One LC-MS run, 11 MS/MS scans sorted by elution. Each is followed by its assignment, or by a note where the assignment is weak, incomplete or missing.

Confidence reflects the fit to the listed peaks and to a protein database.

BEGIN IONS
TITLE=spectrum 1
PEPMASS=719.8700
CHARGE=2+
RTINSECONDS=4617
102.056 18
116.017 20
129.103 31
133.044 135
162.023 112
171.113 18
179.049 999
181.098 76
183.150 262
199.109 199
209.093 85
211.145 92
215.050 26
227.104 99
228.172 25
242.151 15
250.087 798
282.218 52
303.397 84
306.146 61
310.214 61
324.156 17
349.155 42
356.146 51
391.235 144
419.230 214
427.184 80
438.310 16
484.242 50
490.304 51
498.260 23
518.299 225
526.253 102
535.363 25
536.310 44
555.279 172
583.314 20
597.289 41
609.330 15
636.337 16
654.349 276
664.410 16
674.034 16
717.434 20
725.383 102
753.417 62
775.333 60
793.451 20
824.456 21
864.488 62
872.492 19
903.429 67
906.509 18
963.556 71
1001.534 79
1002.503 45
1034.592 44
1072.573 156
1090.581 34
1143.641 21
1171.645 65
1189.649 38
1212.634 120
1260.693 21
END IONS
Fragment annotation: 179.05 is y(1), 250.09 is y(2), 349.16 is y(3), 775.33 is y(7), 903.43 is y(8), 1002.50 is y(9), 1212.63 is y(11), 227.10 is b(2), 324.16 is b(3), 536.31 is b(5), 664.41 is b(6), 1090.58 is b(10), 1189.65 is b(11), 1260.69 is b(12), 209.09 is b(2)-H2O, 306.15 is b(3)-H2O, 419.23 is b(4)-H2O, 518.30 is b(5)-H2O, 872.49 is b(8)-H2O, 1001.53 is b(9)-H2O, 1072.57 is b(10)-H2O, 1171.65 is b(11)-H2O, 102.06 is a(1), 199.11 is a(2), 171.11 is internal AV, 183.15 is internal PI-CO, 211.15 is internal PI, 228.17 is internal VK, 242.15 is internal AVA, 310.21 is internal PIV, 356.15 is internal PEE, 427.18 is internal PEEA, 438.31 is internal PIVK, 484.24 is internal KPEE, 526.25 is internal PEEAV, 535.36 is internal PPIVK, 597.29 is internal PEEAVA, 133.04 is imm. C(cam)
Assignment: EPPIVKPEEAVAC[Carbamidomethyl]
Confidence in the match: confident, 99%

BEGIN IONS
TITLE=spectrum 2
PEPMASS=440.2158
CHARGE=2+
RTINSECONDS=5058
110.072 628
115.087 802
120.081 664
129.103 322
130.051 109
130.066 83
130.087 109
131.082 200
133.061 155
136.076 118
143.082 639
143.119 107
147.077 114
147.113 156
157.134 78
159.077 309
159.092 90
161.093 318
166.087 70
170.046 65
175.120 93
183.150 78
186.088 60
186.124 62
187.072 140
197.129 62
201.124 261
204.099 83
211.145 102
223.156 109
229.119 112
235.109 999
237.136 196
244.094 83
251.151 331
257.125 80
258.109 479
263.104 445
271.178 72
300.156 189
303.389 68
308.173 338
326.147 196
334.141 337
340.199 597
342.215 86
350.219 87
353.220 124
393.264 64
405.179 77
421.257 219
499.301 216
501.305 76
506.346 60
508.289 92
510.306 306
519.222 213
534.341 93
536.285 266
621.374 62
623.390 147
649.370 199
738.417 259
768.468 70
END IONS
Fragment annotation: 161.09 is y(2), 263.10 is b(2), 334.14 is b(3), 405.18 is b(4), 519.22 is b(6), 143.08 is y(2)-H2O, 235.11 is a(2), 186.09 is internal AGG, 257.13 is internal AAGG, 120.08 is imm. F
Assignment: DFAAGGISAA
Confidence in the match: leaning, 70%
Alternatives: anything else (doubtful, 30%)

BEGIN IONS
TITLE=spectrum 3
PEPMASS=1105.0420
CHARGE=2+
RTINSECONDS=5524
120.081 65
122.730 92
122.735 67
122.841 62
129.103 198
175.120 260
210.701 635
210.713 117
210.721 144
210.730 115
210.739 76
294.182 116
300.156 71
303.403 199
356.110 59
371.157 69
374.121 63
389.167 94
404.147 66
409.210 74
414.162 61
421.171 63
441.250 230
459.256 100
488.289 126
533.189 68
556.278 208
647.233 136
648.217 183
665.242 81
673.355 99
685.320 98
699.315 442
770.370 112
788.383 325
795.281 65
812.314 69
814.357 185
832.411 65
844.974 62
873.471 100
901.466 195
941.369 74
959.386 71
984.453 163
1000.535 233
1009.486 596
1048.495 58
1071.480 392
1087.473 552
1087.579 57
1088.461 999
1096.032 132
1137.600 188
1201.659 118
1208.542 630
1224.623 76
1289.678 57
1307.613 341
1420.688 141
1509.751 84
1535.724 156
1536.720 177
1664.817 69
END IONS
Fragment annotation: 175.12 is y(1), 699.32 is y(5), 984.45 is y(8), 1071.48 is y(9), 1208.54 is y(10), 1307.61 is y(11), 1420.69 is y(12), 1535.72 is y(13), 832.41 is y(14)(2+), 673.36 is b(7), 788.38 is b(8), 901.47 is b(9), 1000.54 is b(10), 1137.60 is b(11), 1224.62 is b(12), 1509.75 is b(15), 770.37 is b(8)-H2O, 873.47 is a(9), 1096.03 is prec-NH3(2+), 1536.72 is y(13) M+1
Assignment: ISGASEKDIVHSGLDYTMER as its M+1 isotope
Confidence in the match: fairly confident, 90%

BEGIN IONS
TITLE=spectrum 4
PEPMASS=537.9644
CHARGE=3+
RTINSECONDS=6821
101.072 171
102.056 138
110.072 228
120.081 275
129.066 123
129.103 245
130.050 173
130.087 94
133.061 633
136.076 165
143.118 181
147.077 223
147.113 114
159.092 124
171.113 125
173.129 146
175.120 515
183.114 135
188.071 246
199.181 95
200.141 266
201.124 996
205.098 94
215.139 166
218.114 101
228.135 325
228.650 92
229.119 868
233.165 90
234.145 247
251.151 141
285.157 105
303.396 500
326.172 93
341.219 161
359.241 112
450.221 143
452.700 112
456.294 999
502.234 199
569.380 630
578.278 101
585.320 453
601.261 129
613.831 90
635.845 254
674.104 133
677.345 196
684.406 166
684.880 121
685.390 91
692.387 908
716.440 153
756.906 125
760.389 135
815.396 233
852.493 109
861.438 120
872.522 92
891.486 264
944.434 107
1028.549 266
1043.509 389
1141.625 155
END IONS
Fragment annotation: nothing assigned
Assignment: unknown

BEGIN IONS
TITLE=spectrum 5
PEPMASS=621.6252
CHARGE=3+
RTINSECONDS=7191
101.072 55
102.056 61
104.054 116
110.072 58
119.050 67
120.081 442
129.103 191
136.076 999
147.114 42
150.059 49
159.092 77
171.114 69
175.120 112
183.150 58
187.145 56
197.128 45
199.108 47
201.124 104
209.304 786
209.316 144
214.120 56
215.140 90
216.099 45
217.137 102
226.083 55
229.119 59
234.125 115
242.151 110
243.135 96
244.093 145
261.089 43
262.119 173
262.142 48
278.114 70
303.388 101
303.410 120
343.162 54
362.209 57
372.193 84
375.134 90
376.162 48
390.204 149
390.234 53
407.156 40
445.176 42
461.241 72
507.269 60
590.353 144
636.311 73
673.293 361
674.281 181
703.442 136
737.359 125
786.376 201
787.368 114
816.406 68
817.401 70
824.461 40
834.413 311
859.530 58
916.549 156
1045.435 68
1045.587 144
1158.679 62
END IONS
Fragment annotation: 175.12 is y(1), 507.27 is y(4), 636.31 is y(5), 737.36 is y(6), 834.41 is y(7), 262.12 is b(2), 376.16 is b(3), 816.41 is y(7)-H2O, 234.13 is a(2), 343.16 is internal NVE, 102.06 is imm. E, 120.08 is imm. F, 136.08 is imm. Y
Assignment: NFNVEFNYPTENAFR as its M+1 isotope
Confidence in the match: confident, 98%

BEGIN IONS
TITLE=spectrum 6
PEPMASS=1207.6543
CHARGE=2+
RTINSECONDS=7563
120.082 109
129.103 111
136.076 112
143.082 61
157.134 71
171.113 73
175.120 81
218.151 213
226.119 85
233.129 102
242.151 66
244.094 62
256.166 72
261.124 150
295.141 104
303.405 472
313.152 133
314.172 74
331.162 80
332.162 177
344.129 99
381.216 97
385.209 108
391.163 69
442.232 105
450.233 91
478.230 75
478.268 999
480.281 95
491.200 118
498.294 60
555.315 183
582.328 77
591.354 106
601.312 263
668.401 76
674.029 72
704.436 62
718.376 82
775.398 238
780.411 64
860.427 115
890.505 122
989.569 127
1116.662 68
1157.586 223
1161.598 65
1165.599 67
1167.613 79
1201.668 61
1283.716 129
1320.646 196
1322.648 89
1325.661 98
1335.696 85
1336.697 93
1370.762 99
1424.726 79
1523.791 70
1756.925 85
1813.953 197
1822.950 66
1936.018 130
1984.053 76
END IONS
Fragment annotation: 218.15 is y(2), 381.22 is y(3), 478.27 is y(4), 591.35 is y(5), 704.44 is y(6), 890.51 is y(8), 989.57 is y(9), 143.08 is b(2), 331.16 is b(4), 129.10 is y(1)-H2O, 313.15 is b(4)-H2O, 582.33 is b(7)-H2O, 256.17 is internal VVG, 332.16 is internal PYA, 385.21 is internal VVGE, 136.08 is imm. Y
Assignment: AASTVGLGGTDLSGHVVGELLPYAK as its M+2 isotope
Confidence in the match: fairly confident, 90%

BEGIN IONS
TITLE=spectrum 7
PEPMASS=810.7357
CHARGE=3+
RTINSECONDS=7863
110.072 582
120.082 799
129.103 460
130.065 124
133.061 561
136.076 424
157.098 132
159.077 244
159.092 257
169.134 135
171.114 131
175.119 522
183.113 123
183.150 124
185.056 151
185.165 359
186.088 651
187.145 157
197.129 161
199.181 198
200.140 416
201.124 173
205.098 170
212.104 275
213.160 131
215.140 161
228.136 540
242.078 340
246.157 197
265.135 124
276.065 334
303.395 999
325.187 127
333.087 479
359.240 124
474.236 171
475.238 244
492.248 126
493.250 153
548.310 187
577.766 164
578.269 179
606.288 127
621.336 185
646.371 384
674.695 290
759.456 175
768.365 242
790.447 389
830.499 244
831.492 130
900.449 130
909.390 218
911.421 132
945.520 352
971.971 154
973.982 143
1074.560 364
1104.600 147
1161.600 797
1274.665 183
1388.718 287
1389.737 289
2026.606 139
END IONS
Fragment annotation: 175.12 is y(1), 646.37 is y(5), 759.46 is y(6), 830.50 is y(7), 945.52 is y(8), 1074.56 is y(9), 1161.60 is y(10), 276.07 is b(2), 333.09 is b(3), 909.39 is b(8)-H2O, 110.07 is imm. H
Assignment: DC[Carbamidomethyl]GLTDKHIN[Deamidated]ISEDALNMLIR as its M+1 isotope
Confidence in the match: tentative, 55%
Alternatives: DC[Carbamidomethyl]GLTDKHINISEDALNMLIR as its M+2 isotope (doubtful, 35%)

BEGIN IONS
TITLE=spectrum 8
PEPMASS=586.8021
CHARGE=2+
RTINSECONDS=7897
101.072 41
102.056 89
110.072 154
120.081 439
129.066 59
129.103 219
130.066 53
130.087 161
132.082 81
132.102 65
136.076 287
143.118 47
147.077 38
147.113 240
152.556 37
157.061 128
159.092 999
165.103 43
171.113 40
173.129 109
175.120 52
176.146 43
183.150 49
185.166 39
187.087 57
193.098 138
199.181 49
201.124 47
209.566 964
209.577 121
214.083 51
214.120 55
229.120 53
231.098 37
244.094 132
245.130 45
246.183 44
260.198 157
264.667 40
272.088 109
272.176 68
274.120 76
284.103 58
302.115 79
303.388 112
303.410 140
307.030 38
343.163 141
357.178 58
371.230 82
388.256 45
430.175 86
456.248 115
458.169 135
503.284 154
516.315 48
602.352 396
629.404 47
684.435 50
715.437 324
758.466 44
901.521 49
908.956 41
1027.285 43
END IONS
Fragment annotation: 147.11 is y(1), 260.20 is y(2), 503.28 is y(4), 602.35 is y(5), 715.44 is y(6), 901.52 is y(7), 157.06 is b(2), 272.09 is b(3), 458.17 is b(4), 129.10 is y(1)-H2O, 130.09 is y(1)-NH3, 371.23 is y(3)-H2O, 129.07 is a(2), 244.09 is a(3), 430.18 is a(4), 343.16 is internal VNE, 357.18 is internal NEI, 456.25 is internal IVNE, 102.06 is imm. E, 159.09 is imm. W
Assignment: [Formyl]-GADWIVNEIK
Confidence in the match: fairly confident, 85%
Alternatives: anything else (doubtful, 15%)

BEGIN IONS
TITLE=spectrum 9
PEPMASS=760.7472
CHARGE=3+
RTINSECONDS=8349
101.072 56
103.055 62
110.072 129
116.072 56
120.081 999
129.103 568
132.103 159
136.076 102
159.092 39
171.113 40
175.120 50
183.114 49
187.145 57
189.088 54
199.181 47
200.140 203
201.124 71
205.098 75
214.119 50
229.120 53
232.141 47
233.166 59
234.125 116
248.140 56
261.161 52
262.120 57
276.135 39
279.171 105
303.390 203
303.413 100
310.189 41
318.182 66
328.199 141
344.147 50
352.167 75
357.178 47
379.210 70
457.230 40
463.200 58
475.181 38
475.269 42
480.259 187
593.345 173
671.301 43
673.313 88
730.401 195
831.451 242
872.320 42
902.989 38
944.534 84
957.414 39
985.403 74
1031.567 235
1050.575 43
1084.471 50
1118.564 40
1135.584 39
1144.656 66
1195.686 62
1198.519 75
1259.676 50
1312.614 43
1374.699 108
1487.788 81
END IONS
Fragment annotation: 175.12 is y(1), 232.14 is y(2), 379.21 is y(3), 480.26 is y(4), 593.35 is y(5), 730.40 is y(6), 831.45 is y(7), 944.53 is y(8), 1031.57 is y(9), 1144.66 is y(10), 1259.68 is y(11), 1374.70 is y(12), 1487.79 is y(13), 902.99 is y(16)(2+), 200.14 is b(2), 328.20 is b(3), 475.27 is b(4), 1135.58 is b(10), 183.11 is b(2)-NH3, 310.19 is b(3)-H2O, 1118.56 is b(10)-NH3, 201.12 is internal IS, 205.10 is internal FG, 229.12 is internal LD, 233.17 is internal FI-CO, 248.14 is internal QF-CO, 261.16 is internal FI, 276.14 is internal QF, 318.18 is internal GFI, 344.15 is internal LDD, 352.17 is internal FGF, 457.23 is internal ILDD, 101.07 is imm. Q, 110.07 is imm. H, 120.08 is imm. F
Assignment: AKQFGFILDDISLTHLTFGR as its M+1 isotope
Confidence in the match: confident, 99%

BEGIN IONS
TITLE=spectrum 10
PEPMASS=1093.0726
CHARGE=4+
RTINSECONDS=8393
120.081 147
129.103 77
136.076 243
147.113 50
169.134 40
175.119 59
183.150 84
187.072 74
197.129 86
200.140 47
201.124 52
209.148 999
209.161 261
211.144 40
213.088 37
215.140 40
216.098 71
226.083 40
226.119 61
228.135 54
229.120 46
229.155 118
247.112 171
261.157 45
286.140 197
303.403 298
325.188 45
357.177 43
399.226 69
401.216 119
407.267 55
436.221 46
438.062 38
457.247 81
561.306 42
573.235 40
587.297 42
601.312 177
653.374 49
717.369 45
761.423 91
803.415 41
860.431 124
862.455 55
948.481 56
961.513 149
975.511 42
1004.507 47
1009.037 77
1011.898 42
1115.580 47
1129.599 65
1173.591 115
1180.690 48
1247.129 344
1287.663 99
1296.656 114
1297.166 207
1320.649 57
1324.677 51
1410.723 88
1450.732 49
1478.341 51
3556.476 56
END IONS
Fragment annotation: 175.12 is y(1), 401.22 is y(3), 948.48 is y(8), 1173.59 is y(10), 587.30 is y(10)(2+), 1320.65 is y(11), 1247.13 is y(21)(2+), 1296.66 is y(22)(2+), 187.07 is b(2), 286.14 is b(3), 399.23 is b(4), 862.46 is b(8), 961.51 is b(9), 1129.60 is b(11), 1287.66 is b(13), 1450.73 is b(14), 226.12 is internal PAG, 325.19 is internal PLN, 120.08 is imm. F, 136.08 is imm. Y, 1297.17 is y(22)(2+) M+1
Assignment: DAVLSGYRVPAGTYVNIVPLNALTRDEYFPQASEFLPER as its M+1 isotope
Confidence in the match: leaning, 75%
Alternatives: DAVLSGYRVPAGTYVN[Deamidated]IVPLNALTRDEYFPQASEFLPER (doubtful, 15%)

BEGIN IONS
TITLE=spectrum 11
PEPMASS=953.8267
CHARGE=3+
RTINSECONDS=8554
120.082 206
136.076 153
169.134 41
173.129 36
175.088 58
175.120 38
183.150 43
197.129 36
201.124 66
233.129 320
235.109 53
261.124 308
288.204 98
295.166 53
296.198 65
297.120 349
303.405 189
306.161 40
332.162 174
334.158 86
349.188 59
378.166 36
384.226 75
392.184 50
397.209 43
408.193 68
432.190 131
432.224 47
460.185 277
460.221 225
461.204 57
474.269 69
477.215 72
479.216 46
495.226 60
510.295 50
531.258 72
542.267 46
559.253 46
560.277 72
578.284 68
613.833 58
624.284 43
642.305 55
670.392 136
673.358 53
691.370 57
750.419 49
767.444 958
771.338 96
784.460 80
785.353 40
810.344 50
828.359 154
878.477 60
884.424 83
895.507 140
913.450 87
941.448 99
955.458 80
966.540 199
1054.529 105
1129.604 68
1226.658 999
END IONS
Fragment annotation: 175.12 is y(1), 288.20 is y(2), 474.27 is y(4), 670.39 is y(6), 767.44 is y(7), 384.23 is y(7)(2+), 895.51 is y(8), 966.54 is y(9), 1129.60 is y(10), 1226.66 is y(11), 613.83 is y(11)(2+), 201.12 is b(2), 691.37 is b(6), 750.42 is y(7)-NH3, 878.48 is y(8)-NH3, 296.20 is b(3)-H2O, 673.36 is b(6)-H2O, 173.13 is a(2), 169.13 is internal VP-CO, 197.13 is internal VP, 233.13 is internal PY-CO, 235.11 is internal FS, 261.12 is internal PY, 332.16 is internal PYA, 378.17 is internal YDV, 392.18 is internal LYD, 397.21 is internal EGIP, 408.19 is internal PYF, 460.22 is internal PYAQ, 479.22 is internal SLYD, 495.23 is internal PYFS, 771.34 is internal PYFSFE, 120.08 is imm. F, 136.08 is imm. Y
Assignment: LSLYDVPYFSFEGIPYAQPPVGELR as its M+2 isotope
Confidence in the match: fairly confident, 90%

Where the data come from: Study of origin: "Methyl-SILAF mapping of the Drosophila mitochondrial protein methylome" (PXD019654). Organism of origin: Drosophila melanogaster. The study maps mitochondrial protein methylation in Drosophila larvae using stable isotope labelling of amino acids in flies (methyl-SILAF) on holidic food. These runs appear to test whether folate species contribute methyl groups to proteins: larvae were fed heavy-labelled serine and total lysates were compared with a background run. Enzymatic digestion was performed using trypsin. For these spectra the fragmentation method was HCD.